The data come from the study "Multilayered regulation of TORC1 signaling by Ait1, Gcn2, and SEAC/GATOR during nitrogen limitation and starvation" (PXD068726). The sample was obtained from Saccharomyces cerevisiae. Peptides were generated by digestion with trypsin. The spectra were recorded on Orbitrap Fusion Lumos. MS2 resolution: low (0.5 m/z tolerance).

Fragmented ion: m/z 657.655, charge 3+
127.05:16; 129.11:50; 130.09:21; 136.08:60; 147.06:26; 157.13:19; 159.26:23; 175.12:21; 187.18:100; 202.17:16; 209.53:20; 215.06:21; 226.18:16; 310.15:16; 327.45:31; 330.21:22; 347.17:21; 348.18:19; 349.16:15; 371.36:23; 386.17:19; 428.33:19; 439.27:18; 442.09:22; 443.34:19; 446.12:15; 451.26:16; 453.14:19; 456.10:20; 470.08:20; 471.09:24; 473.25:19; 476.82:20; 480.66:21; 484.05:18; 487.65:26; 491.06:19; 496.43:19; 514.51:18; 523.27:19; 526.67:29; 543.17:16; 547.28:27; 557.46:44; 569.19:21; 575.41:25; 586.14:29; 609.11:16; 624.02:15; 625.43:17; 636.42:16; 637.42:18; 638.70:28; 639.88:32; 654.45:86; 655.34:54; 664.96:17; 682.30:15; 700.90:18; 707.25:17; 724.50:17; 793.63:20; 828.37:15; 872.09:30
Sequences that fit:
#1 DVNNDKDDGQSEPPLSIK | 99%
Mods: none; Elemental formula: C81H131N23O34; Theoretical neutral mass: 1969.9229 Da; Cleavages seen: 6 of 17; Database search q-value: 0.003; Precursor neutral mass: 1969.943 Da
What each peak is:
147.06: y1
347.17: y3
557.46: y5
654.45: y6
215.06: b2
487.65: b9++
129.11: y1-H2O
330.21: y3-NH3
187.18: a2